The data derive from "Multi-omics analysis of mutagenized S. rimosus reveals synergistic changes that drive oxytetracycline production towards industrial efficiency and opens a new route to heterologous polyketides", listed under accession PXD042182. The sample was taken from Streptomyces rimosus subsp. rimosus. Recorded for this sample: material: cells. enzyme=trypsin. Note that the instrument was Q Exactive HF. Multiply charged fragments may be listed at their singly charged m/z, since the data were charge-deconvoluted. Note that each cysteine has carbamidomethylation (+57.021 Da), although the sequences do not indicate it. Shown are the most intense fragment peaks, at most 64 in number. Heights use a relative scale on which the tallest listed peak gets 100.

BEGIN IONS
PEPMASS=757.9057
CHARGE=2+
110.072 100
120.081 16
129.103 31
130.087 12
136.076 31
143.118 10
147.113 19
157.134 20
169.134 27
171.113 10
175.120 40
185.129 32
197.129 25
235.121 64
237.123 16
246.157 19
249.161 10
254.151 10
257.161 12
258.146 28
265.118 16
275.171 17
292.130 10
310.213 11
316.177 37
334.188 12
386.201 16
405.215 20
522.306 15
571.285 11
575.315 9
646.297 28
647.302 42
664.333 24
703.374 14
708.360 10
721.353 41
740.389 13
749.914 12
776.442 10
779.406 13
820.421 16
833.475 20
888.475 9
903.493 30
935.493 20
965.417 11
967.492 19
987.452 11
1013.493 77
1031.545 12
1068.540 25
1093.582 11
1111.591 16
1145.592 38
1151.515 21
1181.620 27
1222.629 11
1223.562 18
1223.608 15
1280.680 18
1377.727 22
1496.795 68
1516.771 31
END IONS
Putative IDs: {"HPVLTFVGPYEQK": "confident, 99%"}
Modified residues: none | Elemental formula: C72H107N17O19 | Calculated mass: 1513.7929 Da | Error: +2.6 ppm | Explained intensity: 54% | Backbone bonds with an ion: 11 of 12 | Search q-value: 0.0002 | Species: Streptomyces rimosus
Annotation: 147.113 [y1] | 275.171 [y2] | 664.333 [y5] | 721.353 [y6] | 820.421 [y7] | 967.492 [y8] | 1068.540 [y9] | 1181.620 [y10] | 1280.680 [y11] | 1377.727 [y12] | 235.121 [b2] | 334.188 [b3] | 1111.591 [b10] | 129.103 [y1-H2O] | 130.087 [y1-NH3] | 257.161 [y2-H2O] | 258.146 [y2-NH3] | 386.201 [y3-H2O] | 647.302 [y5-NH3] | 316.177 [b3-H2O] | 776.442 [b7-H2O] | 833.475 [b8-H2O] | 1093.582 [b10-H2O] | 1222.629 [b11-H2O] | 169.134 [internal PV-CO] | 197.129 [internal PV] | 254.151 [internal VGP] | 310.213 [internal PVL] | 405.215 [internal TFVG] | 110.072 [immonium H] | 120.081 [immonium F] | 136.076 [immonium Y]